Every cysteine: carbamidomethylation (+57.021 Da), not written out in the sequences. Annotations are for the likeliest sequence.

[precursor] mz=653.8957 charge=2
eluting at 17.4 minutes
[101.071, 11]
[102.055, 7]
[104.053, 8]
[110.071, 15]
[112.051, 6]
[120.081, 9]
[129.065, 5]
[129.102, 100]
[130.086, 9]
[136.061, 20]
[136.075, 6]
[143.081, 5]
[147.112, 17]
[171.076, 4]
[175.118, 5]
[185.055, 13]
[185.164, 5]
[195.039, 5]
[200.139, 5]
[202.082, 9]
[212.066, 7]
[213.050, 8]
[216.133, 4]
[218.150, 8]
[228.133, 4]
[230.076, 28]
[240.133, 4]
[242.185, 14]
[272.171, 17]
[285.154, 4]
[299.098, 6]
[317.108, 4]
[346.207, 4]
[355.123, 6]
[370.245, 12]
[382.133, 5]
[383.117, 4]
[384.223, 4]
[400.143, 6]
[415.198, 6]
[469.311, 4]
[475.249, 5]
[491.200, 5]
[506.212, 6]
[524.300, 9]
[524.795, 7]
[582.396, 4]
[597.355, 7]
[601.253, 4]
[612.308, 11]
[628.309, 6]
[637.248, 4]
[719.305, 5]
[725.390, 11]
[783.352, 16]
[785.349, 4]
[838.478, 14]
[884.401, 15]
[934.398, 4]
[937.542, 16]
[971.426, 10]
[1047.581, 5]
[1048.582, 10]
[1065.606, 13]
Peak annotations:
  147.11 y(1) +K
  218.15 y(2) +A
  346.21 y(3) +Q
  475.25 y(4) +Q(+0.98)
  612.31 y(5) +H
  725.39 y(6) +L
  838.48 y(7) +L
  937.54 y(8) +V
  1065.61 y(9) +Q
  597.36 y(10)^2 +K
  242.19 b(2) +LK
  370.25 b(3) +Q
  469.31 b(4) +V
  582.40 b(5) +L
  129.10 y(1)-H2O
  130.09 y(1)-NH3
  200.14 y(2)-H2O
  1048.58 y(9)-NH3
  524.80 y(9)-NH3^2
  101.07 immonium Q
  110.07 immonium H
Best hit: LKQVLLHQ(+0.98)QAK
Estimated probability: 0.90
Close rivals: LKQVLLHQQ(+0.98)AK - 0.10
PTMs: deamidation on Q8
Chemical formula: C59H103N17O16
Error: -0.0 ppm
Intensity explained: 49%
Backbone bonds with an ion: 10 of 10
Protein match: Lactotransferrin (LTF, P02788)
Precursor neutral mass: 1305.777 Da
Residues whose order the peaks leave open: none

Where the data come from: The biological material was derived from Homo sapiens. Sample conditions: material: ejaculated spermatozoa. The protease here was trypsin. Method used for fragmentation: HCD.